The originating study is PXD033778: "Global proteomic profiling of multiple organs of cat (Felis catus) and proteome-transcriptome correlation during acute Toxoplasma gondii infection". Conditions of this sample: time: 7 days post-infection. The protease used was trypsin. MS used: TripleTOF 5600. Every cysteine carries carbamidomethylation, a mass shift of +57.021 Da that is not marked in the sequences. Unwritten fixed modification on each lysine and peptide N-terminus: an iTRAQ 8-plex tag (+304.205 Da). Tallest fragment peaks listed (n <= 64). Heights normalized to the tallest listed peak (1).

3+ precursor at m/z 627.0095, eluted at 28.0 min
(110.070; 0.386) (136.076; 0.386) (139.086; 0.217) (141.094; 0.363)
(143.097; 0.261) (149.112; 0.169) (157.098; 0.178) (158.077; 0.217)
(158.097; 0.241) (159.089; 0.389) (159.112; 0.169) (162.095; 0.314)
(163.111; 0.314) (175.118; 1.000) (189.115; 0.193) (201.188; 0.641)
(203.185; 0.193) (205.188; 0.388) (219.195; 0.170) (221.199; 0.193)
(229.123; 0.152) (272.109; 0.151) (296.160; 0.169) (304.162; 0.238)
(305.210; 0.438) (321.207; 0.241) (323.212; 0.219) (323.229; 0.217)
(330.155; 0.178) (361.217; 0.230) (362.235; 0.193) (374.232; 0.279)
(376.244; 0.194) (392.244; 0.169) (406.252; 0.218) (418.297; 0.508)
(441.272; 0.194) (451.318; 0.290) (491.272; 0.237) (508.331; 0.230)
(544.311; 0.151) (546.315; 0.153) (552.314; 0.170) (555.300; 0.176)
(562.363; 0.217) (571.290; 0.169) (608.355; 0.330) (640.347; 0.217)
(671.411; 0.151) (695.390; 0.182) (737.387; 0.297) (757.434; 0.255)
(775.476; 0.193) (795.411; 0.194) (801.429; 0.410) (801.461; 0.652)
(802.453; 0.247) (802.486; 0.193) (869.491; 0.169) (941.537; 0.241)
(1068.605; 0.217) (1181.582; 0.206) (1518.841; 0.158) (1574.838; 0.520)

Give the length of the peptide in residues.
13 residues.

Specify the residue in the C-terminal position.
Residue: arginine (R).

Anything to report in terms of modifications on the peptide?
None.

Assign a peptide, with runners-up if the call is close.
1. TTTWQRPTLESVR | high

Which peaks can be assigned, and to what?
m/z 175.118: y1
m/z 801.461: y7
m/z 305.210: tag ion
m/z 159.089: Imm-W
m/z 608.355: b3
m/z 737.387: y12++
m/z 361.217: y3
m/z 406.252: b1
m/z 695.390: b9++
m/z 1518.841: b10

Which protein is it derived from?
E3 ubiquitin-protein ligase (ITCH, A0ABI7YSR4), residues 358 to 370.

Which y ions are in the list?
y1, y3, y7 and y12.